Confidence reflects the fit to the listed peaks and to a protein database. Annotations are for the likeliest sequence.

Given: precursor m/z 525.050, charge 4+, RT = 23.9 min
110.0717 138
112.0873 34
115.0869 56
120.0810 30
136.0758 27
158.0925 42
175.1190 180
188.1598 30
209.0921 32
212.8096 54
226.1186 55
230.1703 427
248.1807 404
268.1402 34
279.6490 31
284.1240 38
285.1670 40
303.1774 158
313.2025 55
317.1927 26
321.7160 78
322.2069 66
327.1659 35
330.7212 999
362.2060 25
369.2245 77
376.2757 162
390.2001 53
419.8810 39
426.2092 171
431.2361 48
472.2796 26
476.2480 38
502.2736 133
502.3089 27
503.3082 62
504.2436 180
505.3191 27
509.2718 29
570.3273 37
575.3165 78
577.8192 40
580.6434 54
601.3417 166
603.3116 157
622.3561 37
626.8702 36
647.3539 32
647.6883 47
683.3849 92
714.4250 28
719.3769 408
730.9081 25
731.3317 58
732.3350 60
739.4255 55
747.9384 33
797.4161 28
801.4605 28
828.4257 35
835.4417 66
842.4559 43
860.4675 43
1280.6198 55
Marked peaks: 112.0873 R-NH3 immonium, 226.1186 internal PQ, 230.1703 cleaved tag, 284.1240 internal PAD, 285.1670 internal QR, 322.2069 y3-NH3++, 330.7212 y3++, 362.2060 a1+, 376.2757 y1+, 390.2001 b1+, 472.2796 y6++, 476.2480 a2+, 504.2436 b2+, 570.3273 y8-NH3++, 575.3165 a3+, 577.8192 b8++, 603.3116 b3+, 626.8702 y9-NH3++, 719.3769 b11++, 739.4255 y11-NH3++, 747.9384 y11++, 828.4257 b5+
Plausible peptides:
- [+229.1629]-C[+57.0215]NVPQLGRPADQRK[+229.1629], probability 99%
Molecular formula: C83[13C]8H155N27[15N]2O25S | Matched intensity: 51% | Bond coverage: 7 of 13 | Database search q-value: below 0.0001 | Protein's organism: Synechococcus elongatus | Residues whose order the peaks leave open: P4-Q5, L6-R8, P9-D11, Q12-R13

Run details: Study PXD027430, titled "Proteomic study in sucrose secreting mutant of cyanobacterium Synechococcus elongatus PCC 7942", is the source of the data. In terms of species, the sample is from Synechococcus elongatus PCC 7942 = FACHB-805. Sample details: strain: PCC 7942. Enzyme: trypsin. The peptides were measured on Q Exactive HF.